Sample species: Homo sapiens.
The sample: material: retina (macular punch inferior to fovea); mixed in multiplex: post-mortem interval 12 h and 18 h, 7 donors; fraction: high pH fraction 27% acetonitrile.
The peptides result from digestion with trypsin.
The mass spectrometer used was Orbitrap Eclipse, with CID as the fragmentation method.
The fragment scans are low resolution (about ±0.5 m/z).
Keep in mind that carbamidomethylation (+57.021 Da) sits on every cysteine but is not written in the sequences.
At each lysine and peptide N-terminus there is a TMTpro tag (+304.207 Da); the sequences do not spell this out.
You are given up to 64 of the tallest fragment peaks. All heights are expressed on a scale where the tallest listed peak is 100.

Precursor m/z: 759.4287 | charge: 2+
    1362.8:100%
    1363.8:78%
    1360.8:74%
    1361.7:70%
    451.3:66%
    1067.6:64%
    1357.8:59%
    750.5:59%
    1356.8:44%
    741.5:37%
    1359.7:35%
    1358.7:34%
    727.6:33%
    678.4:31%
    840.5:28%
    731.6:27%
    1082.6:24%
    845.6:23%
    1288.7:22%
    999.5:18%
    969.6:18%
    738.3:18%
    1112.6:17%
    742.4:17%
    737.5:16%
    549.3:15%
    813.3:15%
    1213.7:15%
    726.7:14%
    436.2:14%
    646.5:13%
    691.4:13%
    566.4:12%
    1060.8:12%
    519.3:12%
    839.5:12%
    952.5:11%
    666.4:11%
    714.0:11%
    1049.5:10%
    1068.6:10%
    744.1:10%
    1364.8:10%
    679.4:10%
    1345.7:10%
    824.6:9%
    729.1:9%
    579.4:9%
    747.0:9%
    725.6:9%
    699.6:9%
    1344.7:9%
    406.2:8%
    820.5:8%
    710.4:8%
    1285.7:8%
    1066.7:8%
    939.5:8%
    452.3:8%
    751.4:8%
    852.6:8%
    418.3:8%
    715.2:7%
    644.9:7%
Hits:
* MLESSSQK: 0.98
Formula: C52[13C]14H114N12[15N]4O21S | Theoretical neutral mass: 1516.8416 Da | Backbone bonds with an ion: 6 of 7 | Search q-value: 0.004 | Protein match: ER membrane protein complex subunit 4 (EMC4, Q5J8M3) | Position in protein: 122-129 | Residues the ladder does not order: none
Fragment ions: b1 = 436.2 | y1 = 451.3 | y1+i = 452.3 | b2 = 549.3 | y2 = 579.4 | y3 = 666.4 | b3 = 678.4 | b3+i = 679.4 | precursor-H2O(2+) = 750.5 | y5 = 840.5 | b5 = 852.6 | b6 = 939.5 | y6-NH3 = 952.5 | y6 = 969.6 | b7-H2O = 1049.5 | b7 = 1067.6 | b7+i = 1068.6 | y7 = 1082.6